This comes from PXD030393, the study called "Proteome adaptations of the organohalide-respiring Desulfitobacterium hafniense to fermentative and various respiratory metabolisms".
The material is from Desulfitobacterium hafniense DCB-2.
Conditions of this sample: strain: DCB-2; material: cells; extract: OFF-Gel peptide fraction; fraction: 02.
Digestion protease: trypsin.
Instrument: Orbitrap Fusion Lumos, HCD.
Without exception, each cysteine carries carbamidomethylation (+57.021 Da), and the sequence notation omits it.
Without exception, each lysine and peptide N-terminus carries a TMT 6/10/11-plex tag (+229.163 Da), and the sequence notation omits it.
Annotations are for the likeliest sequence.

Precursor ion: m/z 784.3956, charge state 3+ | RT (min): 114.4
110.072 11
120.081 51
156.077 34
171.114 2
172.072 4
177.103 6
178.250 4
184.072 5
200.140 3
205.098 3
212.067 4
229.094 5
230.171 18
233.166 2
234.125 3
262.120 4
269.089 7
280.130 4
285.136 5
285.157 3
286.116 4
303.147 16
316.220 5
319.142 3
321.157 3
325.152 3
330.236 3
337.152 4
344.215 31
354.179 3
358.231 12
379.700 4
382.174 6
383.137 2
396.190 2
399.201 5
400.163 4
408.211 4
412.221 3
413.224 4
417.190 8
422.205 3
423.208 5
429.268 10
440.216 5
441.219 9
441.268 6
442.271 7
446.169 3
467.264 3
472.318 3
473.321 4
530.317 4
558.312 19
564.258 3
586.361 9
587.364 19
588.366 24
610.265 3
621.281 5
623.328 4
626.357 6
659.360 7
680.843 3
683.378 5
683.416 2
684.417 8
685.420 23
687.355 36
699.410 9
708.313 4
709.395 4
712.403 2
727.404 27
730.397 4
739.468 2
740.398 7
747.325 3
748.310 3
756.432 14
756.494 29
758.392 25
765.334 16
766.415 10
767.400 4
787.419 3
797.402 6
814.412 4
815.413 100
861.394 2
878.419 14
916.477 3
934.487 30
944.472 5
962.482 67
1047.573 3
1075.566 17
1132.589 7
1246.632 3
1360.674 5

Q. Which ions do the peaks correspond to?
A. y1 +H (156.077), y2 +F (303.147), y3 +N (417.190), y4 +F (564.258), y5 +G (621.281), y6 +S (708.313), y7 +G (765.334), y8 +L (878.419), y15^2 (797.402), b1 +Q (358.231), b2 +A (429.268), b3 +E (558.312), b4 +E (687.355), b5 +A (758.392), b6 +G (815.413), b7 +F (962.482), b8 +L (1075.566), b9 +G (1132.589), b10 +N (1246.632), b11 +N (1360.674), y2-18 (285.136), y3-17 (400.163), y7-18 (747.325), y7-17 (748.310), y8-17 (861.394), b7-18 (944.472), a1 (330.236), a3 (530.317), a4 (659.360), a5 (730.397), a6 (787.419), a7 (934.487), a8 (1047.573), int(LG) (171.114), int(GN) (172.072), int(GF-28) (177.103), int(GF) (205.098), int(NN) (229.094), int(FN-28) (234.125), int(FN) (262.120), int(LGN) (285.157), int(GNN) (286.116), int(GFN) (319.142), int(LGNN) (399.201), imm. H (110.072), imm. F (120.081), tag ion (230.171)

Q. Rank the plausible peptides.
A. QAEEAGFLGNNILGSGFNFH
Match probability: 0.99

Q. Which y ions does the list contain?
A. y1, y2, y3, y4, y5, y6, y7, y8 and y15.

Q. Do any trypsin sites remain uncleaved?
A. Count: 0.

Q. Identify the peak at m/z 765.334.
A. Identity of m/z 765.334: y7 - the last 7 residues (GSGFNFH), charge 1+.

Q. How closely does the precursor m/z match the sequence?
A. Compared with the calculated m/z (784.3921), the error amounts to +4.4 ppm.